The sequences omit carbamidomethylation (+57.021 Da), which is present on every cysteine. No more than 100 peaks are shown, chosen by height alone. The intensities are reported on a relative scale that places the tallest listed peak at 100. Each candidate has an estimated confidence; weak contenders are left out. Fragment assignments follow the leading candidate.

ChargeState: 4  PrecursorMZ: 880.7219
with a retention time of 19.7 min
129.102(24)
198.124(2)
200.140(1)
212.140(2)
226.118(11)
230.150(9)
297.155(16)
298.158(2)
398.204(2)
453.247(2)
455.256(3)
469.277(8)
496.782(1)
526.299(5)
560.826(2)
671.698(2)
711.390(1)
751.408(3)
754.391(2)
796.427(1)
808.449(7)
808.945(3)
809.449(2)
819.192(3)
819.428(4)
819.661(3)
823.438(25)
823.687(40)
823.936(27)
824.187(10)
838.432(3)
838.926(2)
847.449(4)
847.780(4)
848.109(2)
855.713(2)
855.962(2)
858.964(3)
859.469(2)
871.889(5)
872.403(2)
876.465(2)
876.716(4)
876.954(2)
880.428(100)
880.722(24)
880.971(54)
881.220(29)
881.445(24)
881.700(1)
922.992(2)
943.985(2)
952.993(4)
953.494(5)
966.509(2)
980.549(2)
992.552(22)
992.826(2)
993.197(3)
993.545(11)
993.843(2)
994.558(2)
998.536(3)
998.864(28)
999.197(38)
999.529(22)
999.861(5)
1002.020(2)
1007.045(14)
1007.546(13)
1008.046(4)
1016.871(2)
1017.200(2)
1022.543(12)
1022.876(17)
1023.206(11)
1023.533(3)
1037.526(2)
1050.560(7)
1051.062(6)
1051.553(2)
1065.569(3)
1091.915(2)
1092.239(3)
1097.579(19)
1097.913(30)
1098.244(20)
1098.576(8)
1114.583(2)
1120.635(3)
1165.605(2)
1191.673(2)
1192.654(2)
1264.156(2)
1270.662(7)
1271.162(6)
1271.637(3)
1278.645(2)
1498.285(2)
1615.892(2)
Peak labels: 469.277 (y5), 796.427 (y8 +AQQ), 992.552 (y10 +PV), 496.782 (y10 2+), 1120.635 (y11 +K), 560.826 (y11 2+), 1191.673 (y12 +A), 1615.892 (y16), 808.449 (y16 2+), 858.964 (y17 2+ +T), 922.992 (y18 2+ +Q), 1007.045 (y20 2+ +PA), 671.698 (y20 3+), 1050.560 (y21 2+ +S), 1114.583 (y22 2+ +Q), 1270.662 (y25 2+ +PSQ), 847.449 (y25 3+), 966.509 (y29 3+), 998.864 (y30 3+ +P), 1022.543 (y31 3+ +A), 1097.579 (y33 3+ +PQ), 823.438 (y33 4+), 230.150 (b2 +TK), 455.256 (b4 +PQ), 526.299 (b5 +A), 980.549 (b10), 754.391 (b15 2+), 838.432 (b17 2+ +PA), 952.993 (b19 2+ +QT), 129.102 (y1-H2O), 200.140 (y2-H2O), 751.408 (y15-NH3 2+), 998.536 (y20-NH3 2+), 212.140 (b2-H2O), 943.985 (b19-H2O 2+), 876.465 (prec-NH3 4+), 880.722 (prec 4+), 198.124 (internal PQ-CO), 226.118 (internal PQ), 297.155 (internal PQA), 398.204 (internal PAQT), 298.158 (internal PQA isotope), 808.945 (y16 2+ isotope), 809.449 (y16 2+ 2nd isotope), 823.687 (y33 4+ isotope), 823.936 (y33 4+ 2nd isotope), 824.187 (y33 4+ 3rd isotope), 847.780 (y25 3+ isotope), 848.109 (y25 3+ 2nd isotope), 859.469 (y17 2+ isotope), 876.716 (prec-NH3 4+ isotope), 880.971 (prec 4+ isotope), 881.220 (prec 4+ 2nd isotope), 953.494 (b19 2+ isotope), 999.197 (y30 3+ isotope), 999.529 (y30 3+ 2nd isotope), 999.861 (y30 3+ 3rd isotope), 1007.546 (y20 2+ isotope), 1008.046 (y20 2+ 2nd isotope), 1022.876 (y31 3+ isotope), 1023.206 (y31 3+ 2nd isotope), 1023.533 (y31 3+ 3rd isotope), 1051.062 (y21 2+ isotope), 1097.913 (y33 3+ isotope), 1098.244 (y33 3+ 2nd isotope), 1098.576 (y33 3+ 3rd isotope), 1271.162 (y25 2+ isotope)
Candidate: TKPQAPGTAKPSQQSPAQTPAQQAKPVAQQPGPAK (prob. 99%)
Monoisotopic mass: 3518.8594 Da
Error: -0.3 ppm
Protein match: Protein piccolo (Pclo, Q9QYX7)
Residues: 244-278
Organism: Mus musculus
Neutral mass: 3518.858 Da
Order not shown by the fragments: T1-K2, P3-Q4, G7-K10, P11-Q13, P16-A17, P20-Q23, P26-V27, A28-Q30, P31-K35

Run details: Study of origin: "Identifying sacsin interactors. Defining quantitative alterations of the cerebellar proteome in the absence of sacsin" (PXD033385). Species listed for the study: Homo sapiens and Mus musculus. Experimental condition: strain: C57BL/6; material: cerebellum; genotype: wild type; extract: whole tissue lysate (8 M urea); method: Orbitrap Exploris 480. Proteins were proteolysed with trypsin. The peptide ions were fragmented by HCD.